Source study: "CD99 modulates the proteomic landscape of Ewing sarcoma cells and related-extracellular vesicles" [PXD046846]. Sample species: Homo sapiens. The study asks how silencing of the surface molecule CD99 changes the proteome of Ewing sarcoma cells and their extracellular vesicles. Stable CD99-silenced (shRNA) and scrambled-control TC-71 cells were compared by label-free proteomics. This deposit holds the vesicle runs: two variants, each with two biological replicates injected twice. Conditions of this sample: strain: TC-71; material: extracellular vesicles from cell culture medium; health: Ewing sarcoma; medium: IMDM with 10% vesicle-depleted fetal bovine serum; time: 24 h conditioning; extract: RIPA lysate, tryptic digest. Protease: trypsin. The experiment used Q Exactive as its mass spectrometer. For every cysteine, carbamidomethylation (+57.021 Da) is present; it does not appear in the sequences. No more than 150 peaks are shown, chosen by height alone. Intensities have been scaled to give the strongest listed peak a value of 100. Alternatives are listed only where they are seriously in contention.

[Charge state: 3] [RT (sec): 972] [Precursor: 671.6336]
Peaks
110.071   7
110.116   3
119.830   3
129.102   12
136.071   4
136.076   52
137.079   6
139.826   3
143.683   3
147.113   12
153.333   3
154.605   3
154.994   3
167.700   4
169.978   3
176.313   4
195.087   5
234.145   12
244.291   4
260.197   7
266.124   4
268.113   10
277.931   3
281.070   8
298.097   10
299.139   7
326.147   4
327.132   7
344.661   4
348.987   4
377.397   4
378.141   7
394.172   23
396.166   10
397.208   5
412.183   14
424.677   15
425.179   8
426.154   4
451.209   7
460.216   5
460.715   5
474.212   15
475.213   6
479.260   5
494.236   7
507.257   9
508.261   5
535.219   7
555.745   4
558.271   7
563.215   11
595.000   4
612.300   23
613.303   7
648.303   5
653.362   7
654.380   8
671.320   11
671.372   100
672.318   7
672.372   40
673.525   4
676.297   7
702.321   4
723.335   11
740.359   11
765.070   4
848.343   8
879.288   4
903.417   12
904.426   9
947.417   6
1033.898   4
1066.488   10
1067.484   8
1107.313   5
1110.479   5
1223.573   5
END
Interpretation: CHAGHLN(deam)GVYYQGGTYSK (98%)
Mods: deamidation on N7; Chemical formula: C88H125N25O28S; Intensity explained: 46%; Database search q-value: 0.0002; Source protein: Fibrinogen gamma chain (FGG, P02679); Measured neutral mass: 2011.879 Da
Identified fragments:
110.07: immonium H
129.10: y1-18
136.08: immonium Y
137.08: immonium Y M+1
147.11: y1
195.09: internal GH
234.15: y2
266.12: internal HAG
298.10: b2
299.14: internal YY-28
327.13: internal YY
396.17: b7^2
397.21: y3
424.68: b8^2
425.18: b8^2 M+1
426.15: b4
474.21: b9^2
535.22: a5
555.75: b10^2
563.22: b5
612.30: y6
613.30: y6 M+1
648.30: a6
676.30: b6
723.34: y7-17
740.36: y7
848.34: b8
903.42: y8
904.43: y8 M+1
947.42: b9
1066.49: y9
1067.48: y9 M+1
1110.48: b10